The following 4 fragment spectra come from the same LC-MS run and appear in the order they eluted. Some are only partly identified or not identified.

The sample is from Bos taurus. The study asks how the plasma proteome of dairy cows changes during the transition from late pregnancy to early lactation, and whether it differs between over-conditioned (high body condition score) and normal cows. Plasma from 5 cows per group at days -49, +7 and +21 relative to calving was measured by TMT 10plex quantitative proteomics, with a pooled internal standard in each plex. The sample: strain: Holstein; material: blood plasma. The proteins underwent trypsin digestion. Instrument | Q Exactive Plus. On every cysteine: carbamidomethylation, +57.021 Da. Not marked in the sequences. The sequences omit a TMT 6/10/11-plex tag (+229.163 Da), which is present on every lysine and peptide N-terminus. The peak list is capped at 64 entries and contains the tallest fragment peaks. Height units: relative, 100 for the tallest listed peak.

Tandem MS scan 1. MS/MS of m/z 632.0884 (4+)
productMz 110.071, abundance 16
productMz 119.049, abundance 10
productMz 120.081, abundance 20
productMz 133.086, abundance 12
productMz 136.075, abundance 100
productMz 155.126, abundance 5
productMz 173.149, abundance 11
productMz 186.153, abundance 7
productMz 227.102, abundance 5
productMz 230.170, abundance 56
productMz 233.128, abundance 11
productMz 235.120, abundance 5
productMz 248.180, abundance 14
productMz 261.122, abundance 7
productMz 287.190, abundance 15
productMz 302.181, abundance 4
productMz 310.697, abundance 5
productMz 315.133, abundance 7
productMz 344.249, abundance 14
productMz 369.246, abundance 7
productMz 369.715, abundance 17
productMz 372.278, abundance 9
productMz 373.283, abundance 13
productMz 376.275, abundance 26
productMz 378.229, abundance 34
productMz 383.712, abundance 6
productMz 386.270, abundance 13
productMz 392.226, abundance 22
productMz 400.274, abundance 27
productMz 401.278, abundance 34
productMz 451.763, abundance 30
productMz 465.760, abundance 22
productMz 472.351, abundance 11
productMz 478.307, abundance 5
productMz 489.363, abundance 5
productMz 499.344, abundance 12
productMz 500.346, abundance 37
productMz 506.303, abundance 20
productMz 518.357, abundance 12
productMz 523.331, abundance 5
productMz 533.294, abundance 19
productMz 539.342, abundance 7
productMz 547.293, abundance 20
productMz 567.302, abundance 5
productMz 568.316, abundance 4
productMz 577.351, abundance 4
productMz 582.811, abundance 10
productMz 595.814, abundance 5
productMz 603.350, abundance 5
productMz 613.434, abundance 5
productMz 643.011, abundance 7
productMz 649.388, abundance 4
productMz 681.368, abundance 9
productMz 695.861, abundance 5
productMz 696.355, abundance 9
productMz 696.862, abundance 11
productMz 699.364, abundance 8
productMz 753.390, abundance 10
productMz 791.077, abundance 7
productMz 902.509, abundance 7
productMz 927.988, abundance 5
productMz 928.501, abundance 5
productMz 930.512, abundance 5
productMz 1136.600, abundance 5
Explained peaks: -
Top candidate: none found

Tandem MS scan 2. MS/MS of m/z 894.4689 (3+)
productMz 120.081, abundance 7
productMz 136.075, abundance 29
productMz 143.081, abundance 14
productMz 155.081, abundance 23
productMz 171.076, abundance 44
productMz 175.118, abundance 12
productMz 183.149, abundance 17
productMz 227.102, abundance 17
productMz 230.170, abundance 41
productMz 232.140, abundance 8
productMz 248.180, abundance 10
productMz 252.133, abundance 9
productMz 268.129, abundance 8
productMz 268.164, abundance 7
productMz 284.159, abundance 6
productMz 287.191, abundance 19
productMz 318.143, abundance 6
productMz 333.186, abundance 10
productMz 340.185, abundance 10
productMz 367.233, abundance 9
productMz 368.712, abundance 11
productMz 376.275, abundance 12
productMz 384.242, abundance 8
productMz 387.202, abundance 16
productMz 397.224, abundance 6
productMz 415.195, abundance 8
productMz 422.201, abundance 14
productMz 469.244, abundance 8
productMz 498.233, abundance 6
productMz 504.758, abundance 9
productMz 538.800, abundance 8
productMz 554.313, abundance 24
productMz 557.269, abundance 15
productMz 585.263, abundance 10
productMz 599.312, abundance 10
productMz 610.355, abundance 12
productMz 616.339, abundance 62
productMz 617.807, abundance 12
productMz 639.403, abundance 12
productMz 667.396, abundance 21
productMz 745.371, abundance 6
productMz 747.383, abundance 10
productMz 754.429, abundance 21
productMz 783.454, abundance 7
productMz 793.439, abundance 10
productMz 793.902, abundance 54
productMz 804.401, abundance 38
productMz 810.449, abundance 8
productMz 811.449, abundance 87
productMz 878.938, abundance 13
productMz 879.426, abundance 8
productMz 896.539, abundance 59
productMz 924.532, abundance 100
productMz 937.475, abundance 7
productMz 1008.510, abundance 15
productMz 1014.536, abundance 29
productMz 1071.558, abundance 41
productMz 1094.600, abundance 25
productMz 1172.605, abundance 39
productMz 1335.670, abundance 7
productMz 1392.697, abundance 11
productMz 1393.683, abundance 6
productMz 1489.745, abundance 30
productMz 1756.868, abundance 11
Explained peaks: -
Top candidate: no confident match

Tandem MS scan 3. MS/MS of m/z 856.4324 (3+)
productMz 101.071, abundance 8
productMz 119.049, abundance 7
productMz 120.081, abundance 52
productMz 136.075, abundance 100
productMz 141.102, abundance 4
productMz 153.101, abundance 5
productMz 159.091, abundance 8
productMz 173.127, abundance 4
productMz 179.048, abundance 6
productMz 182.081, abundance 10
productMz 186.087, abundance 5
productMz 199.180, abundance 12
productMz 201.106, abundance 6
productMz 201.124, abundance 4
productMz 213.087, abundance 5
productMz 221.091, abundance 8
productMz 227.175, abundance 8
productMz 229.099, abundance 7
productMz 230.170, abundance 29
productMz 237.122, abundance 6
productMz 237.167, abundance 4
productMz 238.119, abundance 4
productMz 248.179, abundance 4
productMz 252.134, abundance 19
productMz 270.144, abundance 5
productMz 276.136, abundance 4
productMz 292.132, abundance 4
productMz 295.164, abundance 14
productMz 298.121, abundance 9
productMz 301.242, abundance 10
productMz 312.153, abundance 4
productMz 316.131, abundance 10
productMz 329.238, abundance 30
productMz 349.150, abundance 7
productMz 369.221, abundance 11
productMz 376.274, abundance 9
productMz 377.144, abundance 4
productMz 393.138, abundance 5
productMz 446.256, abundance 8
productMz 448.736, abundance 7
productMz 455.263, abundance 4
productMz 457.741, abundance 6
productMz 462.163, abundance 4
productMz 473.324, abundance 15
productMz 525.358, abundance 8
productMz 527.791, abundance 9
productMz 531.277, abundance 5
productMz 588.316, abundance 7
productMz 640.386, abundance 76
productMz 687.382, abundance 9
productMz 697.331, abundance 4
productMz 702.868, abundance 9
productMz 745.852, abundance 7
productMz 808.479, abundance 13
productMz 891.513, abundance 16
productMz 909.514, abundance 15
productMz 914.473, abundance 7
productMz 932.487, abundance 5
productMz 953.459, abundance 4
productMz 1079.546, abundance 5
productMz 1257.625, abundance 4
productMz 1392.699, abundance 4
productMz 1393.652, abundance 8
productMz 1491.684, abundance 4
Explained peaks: 136.075 Y immonium | 640.386 b4+ | 120.081 F immonium | 329.238 b1+ | 230.170 intact tag | 252.134 PAT-H2O internal | 891.513 b7-H2O+ | 909.514 b7+ | 295.164 y2+ | 808.479 b6+ | 199.180 II-CO internal | 182.081 y1+ | 301.242 a1+ | 525.358 b3+ | 101.071 Q immonium | 227.175 II internal | 221.091 YG internal | 349.150 YGQ internal | 393.138 YGGD internal | 186.087 GQ internal | 270.144 PAT internal | 213.087 DP internal | 312.153 PVD internal | 276.136 QF internal
Top candidate: VPVDPATYGQFYGGDSYIILY
P(correct): 0.90
PTMs: only the fixed ones
Chemical formula: C120[13C]4H176N23[15N]O35
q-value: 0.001
Species: Bos taurus
Termini: one end was not made by the enzyme

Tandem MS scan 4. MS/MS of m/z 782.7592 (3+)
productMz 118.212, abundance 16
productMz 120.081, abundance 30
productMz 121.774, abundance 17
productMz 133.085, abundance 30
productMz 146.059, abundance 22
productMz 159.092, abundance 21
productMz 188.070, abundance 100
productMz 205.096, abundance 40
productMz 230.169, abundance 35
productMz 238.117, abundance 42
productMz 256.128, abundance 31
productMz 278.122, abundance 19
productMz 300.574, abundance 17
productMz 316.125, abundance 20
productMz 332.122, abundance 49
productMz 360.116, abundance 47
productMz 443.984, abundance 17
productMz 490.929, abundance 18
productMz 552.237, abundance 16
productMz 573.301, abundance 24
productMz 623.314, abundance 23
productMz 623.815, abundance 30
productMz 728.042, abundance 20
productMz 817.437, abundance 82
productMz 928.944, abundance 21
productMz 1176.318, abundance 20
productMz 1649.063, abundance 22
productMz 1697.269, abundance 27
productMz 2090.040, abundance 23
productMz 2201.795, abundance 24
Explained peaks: 817.437 y6+ | 230.169 intact tag
Top candidate: NTKHEISEMNRMIQR picked at isotope +1
P(correct): 0.60